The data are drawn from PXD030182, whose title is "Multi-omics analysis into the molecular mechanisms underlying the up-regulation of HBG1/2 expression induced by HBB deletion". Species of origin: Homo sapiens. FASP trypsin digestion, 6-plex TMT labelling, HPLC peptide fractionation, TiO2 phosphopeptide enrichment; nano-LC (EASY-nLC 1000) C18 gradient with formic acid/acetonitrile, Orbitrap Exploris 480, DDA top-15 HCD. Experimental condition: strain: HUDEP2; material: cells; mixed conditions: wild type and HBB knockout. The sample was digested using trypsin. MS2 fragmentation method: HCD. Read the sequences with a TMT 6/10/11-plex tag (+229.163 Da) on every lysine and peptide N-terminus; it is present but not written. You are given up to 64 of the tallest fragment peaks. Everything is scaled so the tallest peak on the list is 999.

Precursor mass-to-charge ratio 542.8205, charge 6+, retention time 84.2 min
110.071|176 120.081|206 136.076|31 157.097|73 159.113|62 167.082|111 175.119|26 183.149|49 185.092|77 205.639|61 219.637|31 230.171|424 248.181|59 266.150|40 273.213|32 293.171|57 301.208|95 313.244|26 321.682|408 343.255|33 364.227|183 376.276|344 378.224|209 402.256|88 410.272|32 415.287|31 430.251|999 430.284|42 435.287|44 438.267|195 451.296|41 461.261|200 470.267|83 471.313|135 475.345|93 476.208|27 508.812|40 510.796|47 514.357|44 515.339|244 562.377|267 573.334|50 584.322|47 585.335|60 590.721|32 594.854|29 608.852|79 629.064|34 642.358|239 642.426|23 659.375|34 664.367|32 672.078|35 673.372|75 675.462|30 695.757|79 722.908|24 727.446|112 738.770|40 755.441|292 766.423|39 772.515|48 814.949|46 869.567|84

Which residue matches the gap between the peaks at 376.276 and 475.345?
Delta = 99.069; match: valine (V) (residue mass 99.068).

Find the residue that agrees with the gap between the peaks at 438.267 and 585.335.
The residue matching the gap of 147.068 is phenylalanine (F), residue mass 147.068.

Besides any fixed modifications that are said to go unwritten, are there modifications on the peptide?
Nope.

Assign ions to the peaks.
376.28: y1 +K, 475.35: y2 +V, 562.38: y3 +S, 675.46: y4 +I, 772.52: y5 +P, 869.57: y6 +P, 435.29: y6²⁺, 642.43: y8²⁺ +GK, 590.72: y10³⁺ +KE, 629.06: y11³⁺ +D, 672.08: y12³⁺ +E, 695.76: y13³⁺ +A, 738.77: y14³⁺ +E, 301.21: b1 +A, 438.27: b2 +H, 219.64: b2²⁺, 585.34: b3 +F, 293.17: b3²⁺, 642.36: b4 +G, 321.68: b4²⁺, 755.44: b5 +L, 378.22: b5²⁺, 470.27: b7²⁺ +PS, 584.32: b9²⁺ +VE, 461.26: b7-H2O²⁺, 510.80: b8-H2O²⁺, 273.21: a1, 410.27: a2, 727.45: a5, 157.10: internal PS-CO, 167.08: internal PS-H2O, 185.09: internal PS, 415.29: internal GK, 673.37: internal AEDK, 110.07: H immonium, 120.08: F immonium, 230.17: intact tag

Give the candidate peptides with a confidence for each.
AHFGLPSVEAEDKEGKPPISVK - almost certain

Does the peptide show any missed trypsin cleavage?
1, on the C-terminal side of K13.

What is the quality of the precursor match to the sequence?
With a calculated m/z of 542.8196, the error comes to +1.7 ppm.

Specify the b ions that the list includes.
b1, b2, b3, b4, b5, b7 and b9.